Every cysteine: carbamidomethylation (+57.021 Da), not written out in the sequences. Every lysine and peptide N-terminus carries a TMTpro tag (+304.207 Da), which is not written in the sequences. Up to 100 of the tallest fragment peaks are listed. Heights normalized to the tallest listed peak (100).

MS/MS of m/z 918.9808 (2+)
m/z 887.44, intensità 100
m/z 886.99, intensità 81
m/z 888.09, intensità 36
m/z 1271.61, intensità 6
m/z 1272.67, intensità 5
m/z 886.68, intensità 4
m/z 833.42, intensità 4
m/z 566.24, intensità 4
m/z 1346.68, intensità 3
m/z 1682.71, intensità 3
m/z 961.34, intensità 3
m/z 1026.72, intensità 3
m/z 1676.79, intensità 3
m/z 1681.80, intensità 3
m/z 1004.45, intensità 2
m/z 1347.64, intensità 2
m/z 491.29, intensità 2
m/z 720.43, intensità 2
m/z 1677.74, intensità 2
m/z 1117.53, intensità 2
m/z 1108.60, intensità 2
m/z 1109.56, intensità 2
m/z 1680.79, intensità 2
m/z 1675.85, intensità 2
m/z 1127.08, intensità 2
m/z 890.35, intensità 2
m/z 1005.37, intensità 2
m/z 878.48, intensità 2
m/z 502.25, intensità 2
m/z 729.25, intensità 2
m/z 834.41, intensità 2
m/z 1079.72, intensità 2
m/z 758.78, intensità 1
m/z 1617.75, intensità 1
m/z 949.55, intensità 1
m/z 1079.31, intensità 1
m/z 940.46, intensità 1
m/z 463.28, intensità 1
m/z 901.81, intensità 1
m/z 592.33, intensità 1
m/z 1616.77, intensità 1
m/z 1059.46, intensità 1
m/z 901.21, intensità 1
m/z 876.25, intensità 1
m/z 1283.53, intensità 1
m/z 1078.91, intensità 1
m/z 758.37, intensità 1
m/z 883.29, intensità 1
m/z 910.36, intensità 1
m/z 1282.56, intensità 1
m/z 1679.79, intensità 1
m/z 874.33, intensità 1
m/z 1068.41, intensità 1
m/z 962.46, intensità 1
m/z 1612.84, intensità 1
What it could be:
#1 WTQLGAFYPFM[Oxidation]R	90%
Mods: oxidation on M11
Formula: C82[13C]7H126N18[15N]2O20S
Calculated mass: 1835.9354 Da
Precursor error: +6.4 ppm
Intensity explained: 12%
Bond coverage: 5 of 11
Peak labels:
566.24  y4
1004.45  y8
1117.53  y9
1346.68  y11
491.29  b1
720.43  b3
833.42  b4
1108.60  b7
1271.61  b8
834.41  b4 13C
1005.37  y8 13C
1272.67  b8 13C
1347.64  y11 13C

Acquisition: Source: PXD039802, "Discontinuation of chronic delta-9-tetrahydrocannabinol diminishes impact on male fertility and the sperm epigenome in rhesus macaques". Origin (species): Macaca mulatta. The sample: run type: fraction series; material: seminal fluid; mixed conditions: pre-THC, moderate THC, heavy THC and post-discontinuation samples plus pooled reference. Proteins were proteolysed with trypsin. The spectra were recorded on Orbitrap Fusion. Fragments were measured at unit resolution, so match them within 0.5 m/z.